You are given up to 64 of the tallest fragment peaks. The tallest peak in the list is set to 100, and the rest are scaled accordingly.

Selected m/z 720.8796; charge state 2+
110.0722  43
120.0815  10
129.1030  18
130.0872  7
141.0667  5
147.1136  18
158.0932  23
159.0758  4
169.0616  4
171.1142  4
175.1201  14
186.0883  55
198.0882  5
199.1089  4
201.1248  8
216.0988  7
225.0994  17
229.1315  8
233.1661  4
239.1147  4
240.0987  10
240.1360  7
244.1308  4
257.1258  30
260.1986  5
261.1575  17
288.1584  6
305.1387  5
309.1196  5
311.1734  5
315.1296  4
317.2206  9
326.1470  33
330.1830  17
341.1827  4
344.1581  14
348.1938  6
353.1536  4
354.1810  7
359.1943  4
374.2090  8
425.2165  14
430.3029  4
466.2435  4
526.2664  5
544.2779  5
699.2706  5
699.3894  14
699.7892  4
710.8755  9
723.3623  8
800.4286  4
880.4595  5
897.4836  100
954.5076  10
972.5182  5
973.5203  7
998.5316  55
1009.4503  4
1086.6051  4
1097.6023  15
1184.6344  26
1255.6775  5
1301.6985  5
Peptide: NAASVTPTPVEAQR (confidence 0.99)
Mods: none | Monoisotopic mass: 1439.7369 Da | Cleavages seen: 7 of 13 | Organism: Candida albicans | Neutral mass: 1439.745 Da | Residues whose order the peaks leave open: N1-A2, T8-Q13
Assigned peaks: int(AS-H2O) = 141.0667; a2 = 158.0932; int(AS) = 159.0758; b2-NH3 = 169.0616; int(TP-CO) = 171.1142; y1 = 175.1201; b2 = 186.0883; int(TP) = 199.1089; int(VT) = 201.1248; a3 = 229.1315; b3-H2O = 239.1147; b3-NH3 = 240.0987; b3 = 257.1258; int(SVT) = 288.1584; b4-H2O = 326.1470; b4 = 344.1581; int(ASVT) = 359.1943; b5-H2O = 425.2165; b6-H2O = 526.2664; b6 = 544.2779; y7 = 800.4286; y8-NH3 = 880.4595; y8 = 897.4836; y9 = 998.5316; y10 = 1097.6023; y11 = 1184.6344; y12 = 1255.6775
Looks chimeric with: HSQIGQNNEIGLK [z=2] - y1 = 147.1136; b2 = 225.0994; y2 = 260.1986; y3 = 317.2206; y4 = 430.3029; b4 = 466.2435; y9 = 972.5182

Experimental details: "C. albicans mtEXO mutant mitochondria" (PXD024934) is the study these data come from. Taxon: Candida albicans. The digesting enzyme was trypsin. Acquired on LTQ Orbitrap Elite with HCD.